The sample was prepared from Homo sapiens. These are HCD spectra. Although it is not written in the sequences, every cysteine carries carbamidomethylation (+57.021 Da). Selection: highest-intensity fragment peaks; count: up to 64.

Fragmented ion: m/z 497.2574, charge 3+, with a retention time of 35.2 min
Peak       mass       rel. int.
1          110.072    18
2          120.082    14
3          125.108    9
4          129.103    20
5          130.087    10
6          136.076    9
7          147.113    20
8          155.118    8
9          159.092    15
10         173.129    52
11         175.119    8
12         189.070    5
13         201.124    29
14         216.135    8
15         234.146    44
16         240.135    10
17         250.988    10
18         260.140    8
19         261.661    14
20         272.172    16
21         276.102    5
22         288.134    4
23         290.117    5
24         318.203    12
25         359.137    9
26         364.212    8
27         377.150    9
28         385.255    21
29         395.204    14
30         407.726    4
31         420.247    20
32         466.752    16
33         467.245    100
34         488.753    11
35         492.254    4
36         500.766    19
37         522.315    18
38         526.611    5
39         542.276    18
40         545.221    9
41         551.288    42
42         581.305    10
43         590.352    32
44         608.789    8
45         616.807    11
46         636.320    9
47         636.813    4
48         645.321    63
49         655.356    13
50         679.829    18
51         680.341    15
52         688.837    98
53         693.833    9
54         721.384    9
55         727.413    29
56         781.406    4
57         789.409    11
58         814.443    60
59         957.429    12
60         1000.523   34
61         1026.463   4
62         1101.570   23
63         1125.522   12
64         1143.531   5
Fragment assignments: [(147.113, "y(1)"), (234.146, "y(2)"), (420.247, "y(4)"), (590.352, "y(6)"), (727.413, "y(7)"), (364.212, "y(7)++"), (814.443, "y(8)"), (407.726, "y(8)++"), (1000.523, "y(9)"), (500.766, "y(9)++"), (1101.570, "y(10)"), (551.288, "y(10)++"), (616.807, "y(11)++"), (645.321, "y(12)++"), (688.837, "y(13)++"), (201.124, "b(2)"), (957.429, "b(9)"), (129.103, "y(1)-H2O"), (130.087, "y(1)-NH3"), (216.135, "y(2)-H2O"), (492.254, "y(9)-NH3++"), (636.320, "y(12)-H2O++"), (636.813, "y(12)-NH3++"), (679.829, "y(13)-H2O++"), (240.135, "b(3)-H2O"), (173.129, "a(2)"), (189.070, "internal GM"), (260.140, "internal TW-CO"), (276.102, "internal SGM"), (288.134, "internal TW"), (290.117, "internal GMT"), (377.150, "internal SGMT"), (395.204, "internal SHGL"), (110.072, "H immonium"), (159.092, "W immonium")]
Proposed peptide: LSGMTWSHGLSVSK, very likely
Chemical formula: C65H104N18O20S; Calculated monoisotopic mass: 1488.7395 Da; Mass error: +7.3 ppm; Cleavages seen: 12 of 13; Protein match: Serpin B4 (SERPINB4, P48594); Residues the ladder does not order: S11-V12